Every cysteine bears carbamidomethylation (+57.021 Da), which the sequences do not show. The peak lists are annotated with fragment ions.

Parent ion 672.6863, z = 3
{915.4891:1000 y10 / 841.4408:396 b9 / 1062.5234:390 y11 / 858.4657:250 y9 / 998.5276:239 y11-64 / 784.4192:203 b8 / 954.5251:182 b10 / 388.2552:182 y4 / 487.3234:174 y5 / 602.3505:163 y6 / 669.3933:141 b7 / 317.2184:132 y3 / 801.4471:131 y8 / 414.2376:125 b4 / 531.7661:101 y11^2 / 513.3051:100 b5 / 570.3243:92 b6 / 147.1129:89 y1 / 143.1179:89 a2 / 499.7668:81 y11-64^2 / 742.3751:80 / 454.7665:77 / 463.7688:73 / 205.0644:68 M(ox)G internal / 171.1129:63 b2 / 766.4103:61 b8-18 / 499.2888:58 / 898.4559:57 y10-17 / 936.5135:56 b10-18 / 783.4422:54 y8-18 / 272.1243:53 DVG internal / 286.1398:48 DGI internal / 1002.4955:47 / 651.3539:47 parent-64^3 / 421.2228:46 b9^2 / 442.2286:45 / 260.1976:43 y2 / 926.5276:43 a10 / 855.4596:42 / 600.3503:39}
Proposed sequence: VAKDVGVDGIM(ox)GGQADVAGLK
Assignment confidence: 99%
Other candidates: -
PTMs: oxidation on M11 | Formula: C85H146N24O30S | Calculated monoisotopic mass: 2015.0357 Da | Precursor mass error: +0.7 ppm | Share of listed intensity explained: 91% | Backbone bonds with an ion: 17 of 20 | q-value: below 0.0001 | Organism: Sordaria macrospora

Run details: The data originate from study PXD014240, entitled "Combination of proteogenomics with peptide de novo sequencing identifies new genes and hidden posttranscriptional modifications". Origin (species): Sordaria macrospora. Proteolysis was carried out with trypsin.